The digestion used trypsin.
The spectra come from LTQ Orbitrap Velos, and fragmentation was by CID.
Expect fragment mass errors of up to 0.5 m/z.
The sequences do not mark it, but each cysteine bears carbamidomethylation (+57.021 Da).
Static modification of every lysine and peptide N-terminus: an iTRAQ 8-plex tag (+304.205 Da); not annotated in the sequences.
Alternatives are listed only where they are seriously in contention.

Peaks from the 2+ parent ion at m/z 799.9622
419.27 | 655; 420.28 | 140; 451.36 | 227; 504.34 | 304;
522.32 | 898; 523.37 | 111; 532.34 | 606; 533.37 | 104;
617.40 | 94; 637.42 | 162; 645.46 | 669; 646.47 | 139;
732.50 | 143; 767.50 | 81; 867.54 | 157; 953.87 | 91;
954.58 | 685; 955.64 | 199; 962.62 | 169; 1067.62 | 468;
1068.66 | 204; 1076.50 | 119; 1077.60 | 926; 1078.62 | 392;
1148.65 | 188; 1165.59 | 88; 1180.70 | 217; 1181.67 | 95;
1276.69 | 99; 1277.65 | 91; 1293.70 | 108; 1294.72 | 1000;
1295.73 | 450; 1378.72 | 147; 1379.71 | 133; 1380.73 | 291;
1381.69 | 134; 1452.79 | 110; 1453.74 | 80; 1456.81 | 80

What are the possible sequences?
NIISTEDAK
Match confidence: 0.99

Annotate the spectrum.
* 419.27 = b1
* 420.28 = b1 M+1
* 451.36 = y1
* 504.34 = a2
* 522.32 = y2
* 523.37 = y2 M+1
* 532.34 = b2
* 533.37 = b2 M+1
* 617.40 = a3
* 637.42 = y3
* 645.46 = b3
* 646.47 = b3 M+1
* 732.50 = b4
* 867.54 = y5
* 954.58 = y6
* 955.64 = y6 M+1
* 962.62 = b6
* 1067.62 = y7
* 1068.66 = y7 M+1
* 1077.60 = b7
* 1078.62 = b7 M+1
* 1148.65 = b8
* 1180.70 = y8
* 1181.67 = y8 M+1

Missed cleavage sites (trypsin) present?
None were missed.

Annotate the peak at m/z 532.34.
The signal at m/z 532.34 corresponds to b2, namely the first 2 residues (NI), charge 1+.

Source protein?
Similar to human chromosome 9 open reading frame 78 (C3h9orf78, D3ZKZ0, Rattus norvegicus), residues 186 to 194.

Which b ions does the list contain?
b1, b2, b3, b4, b6, b7 and b8.